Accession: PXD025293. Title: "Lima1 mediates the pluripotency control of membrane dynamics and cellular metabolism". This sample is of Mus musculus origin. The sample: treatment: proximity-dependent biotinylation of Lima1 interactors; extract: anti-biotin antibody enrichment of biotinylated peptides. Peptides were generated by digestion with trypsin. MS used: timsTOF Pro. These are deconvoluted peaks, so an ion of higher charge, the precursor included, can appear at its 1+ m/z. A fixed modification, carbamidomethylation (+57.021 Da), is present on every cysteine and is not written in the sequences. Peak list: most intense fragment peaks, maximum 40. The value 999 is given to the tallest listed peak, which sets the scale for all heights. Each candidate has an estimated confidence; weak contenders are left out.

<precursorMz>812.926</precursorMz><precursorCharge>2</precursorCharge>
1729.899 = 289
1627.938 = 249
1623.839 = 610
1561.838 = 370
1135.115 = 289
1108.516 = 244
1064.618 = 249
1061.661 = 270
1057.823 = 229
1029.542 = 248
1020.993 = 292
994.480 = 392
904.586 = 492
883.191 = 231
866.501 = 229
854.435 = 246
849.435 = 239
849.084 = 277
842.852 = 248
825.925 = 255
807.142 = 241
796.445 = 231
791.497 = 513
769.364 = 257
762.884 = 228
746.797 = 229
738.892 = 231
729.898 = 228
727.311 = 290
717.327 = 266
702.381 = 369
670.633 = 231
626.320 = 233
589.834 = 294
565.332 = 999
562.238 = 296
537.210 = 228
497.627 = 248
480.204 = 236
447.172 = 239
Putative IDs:
1. GM[Oxidation]LENCILLSLFAK: 0.90
Mods: oxidation on M2
Matched intensity: 24%
Source protein: Succinate dehydrogenase assembly factor 2, mitochondrial (Sdhaf2, Q8C6I2)
Protein positions: 76-89
Protein's organism: Mus musculus
Measured neutral mass: 1623.837 Da
Fragment matches:
y5 565.332
y7 791.497
y8 904.586
y12-NH3²⁺ 702.381
y10²⁺ 589.834
y9 1064.618